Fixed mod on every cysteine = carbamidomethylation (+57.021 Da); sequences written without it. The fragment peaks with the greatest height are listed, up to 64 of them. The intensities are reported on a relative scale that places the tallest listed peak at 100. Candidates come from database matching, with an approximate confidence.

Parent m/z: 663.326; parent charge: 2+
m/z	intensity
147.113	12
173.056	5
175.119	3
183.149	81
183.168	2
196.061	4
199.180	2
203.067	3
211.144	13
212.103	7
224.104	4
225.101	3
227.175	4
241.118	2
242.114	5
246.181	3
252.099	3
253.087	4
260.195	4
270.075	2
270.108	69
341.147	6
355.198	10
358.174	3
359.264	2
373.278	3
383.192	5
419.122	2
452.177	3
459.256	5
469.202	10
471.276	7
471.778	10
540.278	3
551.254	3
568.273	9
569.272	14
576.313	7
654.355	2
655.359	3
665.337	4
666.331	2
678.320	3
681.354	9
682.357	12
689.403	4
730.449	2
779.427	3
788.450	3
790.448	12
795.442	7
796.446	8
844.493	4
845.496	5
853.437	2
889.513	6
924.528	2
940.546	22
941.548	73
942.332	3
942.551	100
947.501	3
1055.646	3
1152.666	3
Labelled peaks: [(147.113, "y1"), (246.181, "y2"), (359.264, "y3"), (576.313, "y5"), (689.403, "y6"), (790.448, "y7"), (889.513, "y8"), (203.067, "b2"), (419.122, "b4-H2O")]
Best candidate: SN[Deamidated]SM[Oxidation]VTLGCLVK (confidence 90%)
Molecular formula: C54H96N14O20S2
Theoretical neutral mass: 1324.6367 Da
Intensity explained: 8%
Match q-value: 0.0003
Observed mass: 1324.637 Da

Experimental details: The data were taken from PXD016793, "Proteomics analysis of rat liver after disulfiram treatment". Origin (species): Rattus norvegicus. Sample conditions: strain: Sprague-Dawley; material: liver; treatment: disulfiram; dose: 100 mg/kg body weight; medium: standard diet; time: 12 weeks. The proteins had been digested by trypsin. The fragmentation method was HCD, and the measurements were made on Q Exactive.